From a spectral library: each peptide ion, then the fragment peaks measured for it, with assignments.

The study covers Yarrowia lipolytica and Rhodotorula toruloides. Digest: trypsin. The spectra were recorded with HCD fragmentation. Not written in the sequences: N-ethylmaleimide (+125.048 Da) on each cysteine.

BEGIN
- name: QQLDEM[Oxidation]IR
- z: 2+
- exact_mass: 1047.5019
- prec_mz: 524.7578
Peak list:
110.070|86
110.078|14
115.086|18
115.487|15
120.080|38
128.081|21
129.065|41
129.101|79
130.086|22
136.075|69
146.092|21
146.657|22
147.043|81
147.113|54
158.092|35 y1-NH3
169.096|27
173.127|28
175.118|163 y1
178.322|67
182.129|52
183.098|25
183.112|265
200.139|79
207.465|24
212.102|81
213.121|24
239.113|51 b2-H2O
240.097|173 b2-NH3
257.123|71 b2
262.149|272
263.100|28
263.142|23
283.141|38
288.204|38 y2
308.159|26
321.158|41
349.667|36
353.177|62 b3-NH3
367.201|31
371.237|25 y3-CH4SO
378.154|54
385.187|89
396.700|55 y6²⁺
435.239|61 y3
442.702|45
451.724|36 y7-H2O²⁺
453.207|37
475.240|51
483.751|264
484.244|63
491.241|31
500.282|44 y4-CH4SO
500.875|52
504.252|129
506.559|56
506.747|34
507.234|54
512.252|38
512.555|77
515.284|50
515.750|999 prec-H2O²⁺
516.233|77
518.561|292
564.280|143 y4
611.322|32
615.303|96 y5-CH4SO
641.304|46
645.760|44
654.769|382
661.295|31 y5-H2O
663.773|285
675.348|35
679.305|295 y5
698.333|49
704.320|48
724.416|32
728.388|95 y6-CH4SO
733.411|33
790.391|52
792.386|272 y6
804.325|40
807.415|36
884.401|33
END
Probability correct: 99%

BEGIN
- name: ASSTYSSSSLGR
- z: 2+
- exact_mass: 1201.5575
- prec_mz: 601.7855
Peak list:
113.071|16
131.081|60 a2
136.076|82 Y immonium
143.081|26
159.076|102 b2
161.092|25 int ST-CO
171.076|31 int ST-H2O
175.119|26 y1
183.076|18
189.087|34 int ST
210.088|38
228.098|93 b3-H2O
232.140|51 y2
237.123|49 int TY-CO
240.098|15
251.103|18 int YS
258.109|24
265.119|27 int TY
277.120|13
283.140|17
284.125|19
288.135|12
290.114|13
293.125|16
301.152|25
302.135|17
311.136|80
316.130|22
322.140|20
329.146|158 b4-H2O
334.140|56 int STY-H2O
345.225|27 y3
347.157|21 b4
352.152|11 int STY
403.163|17
419.709|15 y8-H2O²⁺
421.174|23
428.712|36 y8²⁺
429.179|11
432.258|75 y4
439.181|18 int SSTY
446.204|17
447.188|32
456.191|14
464.216|27
465.201|13
470.232|89 y9-H2O²⁺
474.200|53
479.237|23 y9²⁺
482.226|47 a5
491.734|26
492.210|48 b5-H2O
495.737|36
504.742|135
508.205|12
510.218|19 b5
513.748|134 y10-H2O²⁺
519.290|131 y5
522.753|18 y10²⁺
548.259|21
561.232|26
565.766|32
571.261|19
574.771|49
579.237|11 b6-H2O
583.777|112
588.307|10 y6-H2O
592.782|36 prec-H2O²⁺
595.320|14
606.322|336 y6
657.333|13
675.344|44 y7-H2O
693.248|17
693.355|999 y7
818.348|11
820.400|13
838.405|32 y8-H2O
856.417|645 y8
917.408|14
939.451|19 y9-H2O
957.465|244 y9
957.685|10
1008.473|43
1026.488|20 y10-H2O
1044.497|214 y10
1131.531|21 y11
END
Probability correct: 99%